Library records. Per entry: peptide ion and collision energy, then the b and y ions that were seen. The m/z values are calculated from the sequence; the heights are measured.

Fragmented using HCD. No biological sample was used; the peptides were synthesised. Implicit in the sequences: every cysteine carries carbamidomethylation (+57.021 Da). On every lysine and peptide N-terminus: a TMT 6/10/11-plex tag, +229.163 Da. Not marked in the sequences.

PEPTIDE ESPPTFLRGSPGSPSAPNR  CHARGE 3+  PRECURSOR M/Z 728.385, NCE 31
175.12 47 y1
229.13 6 y4 2+
321.17 6 y6 2+
359.21 56 b1
386.21 19 y3
441.73 22 y9 2+
446.24 53 b2
457.25 9 y4
485.24 3 y10 2+
544.28 3 y5
579.33 53 b8 2+
591.80 3 y12 2+
607.84 9 b9 2+
641.34 31 y6
648.34 3 y13 2+
651.36 22 b10 2+
741.40 22 b5
771.91 41 b13 2+
820.44 6 b14 2+
820.93 12 y16 2+
863.95 41 b15 2+
869.46 78 y17 2+
882.44 56 y9
888.47 31 b6
899.47 100 b16 2+
912.97 94 y18 2+
969.47 16 y10
1001.55 9 b7
1005.02 53 b18 2+
1026.50 56 y11

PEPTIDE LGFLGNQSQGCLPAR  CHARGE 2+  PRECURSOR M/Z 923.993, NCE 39
175.12 61 y1
246.16 5 y2
343.21 68 y3
343.25 85 b1
400.28 87 b2
456.29 20 y4
547.34 100 b3
616.32 15 y5
660.43 54 b4
673.35 23 y6
717.45 25 b5
801.40 14 y7
831.49 31 b6
888.44 26 y8
959.55 24 b7
1016.49 13 y9
1046.58 15 b8
1130.54 12 y10
1174.64 10 b9
1187.56 55 y11
1231.66 9 b10
1300.64 35 y12
1391.69 15 b11
1447.71 13 y13
1504.73 53 y14
1601.83 1 b13
1672.87 8 b14

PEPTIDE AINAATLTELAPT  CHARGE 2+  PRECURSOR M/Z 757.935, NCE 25
217.12 100 y2
288.16 10 y3
599.37 1 b4
670.41 6 b5
771.46 8 b6
884.54 9 b7
985.59 4 b8
1114.63 6 b9
1227.71 10 b10
1298.75 35 b11

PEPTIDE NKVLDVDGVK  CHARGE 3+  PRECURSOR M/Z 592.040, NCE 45
344.21 37 b1
351.24 50 b2 2+
376.28 74 y1
400.77 34 b3 2+
457.32 17 b4 2+
475.34 11 y2
514.83 90 b5 2+
532.37 100 y3
564.36 6 b6 2+
621.88 31 b7 2+
647.39 29 y4
650.39 20 b8 2+
699.92 2 b9 2+
701.47 15 b2
746.46 24 y5
800.54 10 b3
861.49 13 y6
913.62 4 b4
974.57 11 y7
1028.65 20 b5
1073.64 5 y8
1242.75 9 b7
1299.77 3 b8

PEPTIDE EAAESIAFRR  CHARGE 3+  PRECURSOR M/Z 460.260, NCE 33
175.12 62 y1
239.65 4 y3 2+
275.17 13 y4 2+
331.22 12 y2
331.71 12 y5 2+
359.21 19 b1
375.22 100 y6 2+
430.25 29 b2
439.75 6 y7 2+
475.26 6 y8 2+
478.29 15 y3
501.29 69 b3
510.78 31 y9 2+
549.33 37 y4
602.83 40 b9 2+
630.33 88 b4
662.41 4 y5
717.36 79 b5
749.44 6 y6
830.45 10 b6
901.48 8 b7

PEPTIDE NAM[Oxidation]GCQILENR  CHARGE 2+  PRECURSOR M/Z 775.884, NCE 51
175.12 87 y1
289.16 72 y2
344.21 100 b1
415.25 68 b2
531.29 11 y4
562.29 9 b3
604.28 1 y10 2+
619.31 8 b4
772.43 8 y6
779.34 3 b5
907.40 2 b6
932.46 2 y7
989.48 8 y8

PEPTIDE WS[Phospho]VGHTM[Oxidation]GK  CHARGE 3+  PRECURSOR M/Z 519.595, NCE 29
290.67 5 y3 2+
341.19 65 y4 2+
376.28 20 y1
409.72 41 y5 2+
416.25 7 b1
433.30 100 y2
438.23 18 y6 2+
438.70 44 b5 2+
487.77 51 y7 2+
489.23 24 b6 2+
562.74 5 b7 2+
580.33 48 y3
583.25 5 b2
681.38 40 y4
739.34 13 b4
876.40 8 b5